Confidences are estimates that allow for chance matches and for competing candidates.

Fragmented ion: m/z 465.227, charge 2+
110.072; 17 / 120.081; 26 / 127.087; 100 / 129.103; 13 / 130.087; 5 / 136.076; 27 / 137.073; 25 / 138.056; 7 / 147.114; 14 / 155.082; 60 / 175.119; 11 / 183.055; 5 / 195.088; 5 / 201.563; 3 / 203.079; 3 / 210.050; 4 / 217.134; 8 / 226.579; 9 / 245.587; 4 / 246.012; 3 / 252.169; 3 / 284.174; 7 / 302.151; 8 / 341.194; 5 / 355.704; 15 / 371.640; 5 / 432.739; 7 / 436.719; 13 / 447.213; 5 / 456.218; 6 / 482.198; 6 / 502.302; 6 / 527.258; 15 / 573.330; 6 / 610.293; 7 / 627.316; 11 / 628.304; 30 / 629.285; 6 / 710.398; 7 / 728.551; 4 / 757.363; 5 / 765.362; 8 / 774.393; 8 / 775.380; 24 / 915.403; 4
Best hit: GPFTGQ[Deamidated]GHK
Confidence: almost certain
Also possible: none found
Formula: C41H60N12O13
Matched intensity: 67%
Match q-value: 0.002
Neutral mass: 928.439 Da
Residues the ladder does not order: G5-Q6
Explained peaks:
a2: 127.087
b2: 155.082
y6: 628.304
imm F: 120.081
b2-H2O: 137.073
y7: 775.380
imm H: 110.072
y5: 527.258
y1: 147.114
y8++: 436.719
y1-H2O: 129.103
b3: 302.151
y2: 284.174
y6-H2O: 610.293
precursor-H2O++: 456.218
internal GH: 195.088
y3: 341.194
y1-NH3: 130.087
y7-H2O: 757.363

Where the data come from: The sample analysed here came from Arabidopsis thaliana. Sample details: strain: Col-0; genotype: wild type; treatment: 15N metabolic labelling. Proteins were proteolysed with trypsin. Precursors were fragmented using HCD; instrument: Orbitrap Exploris 240.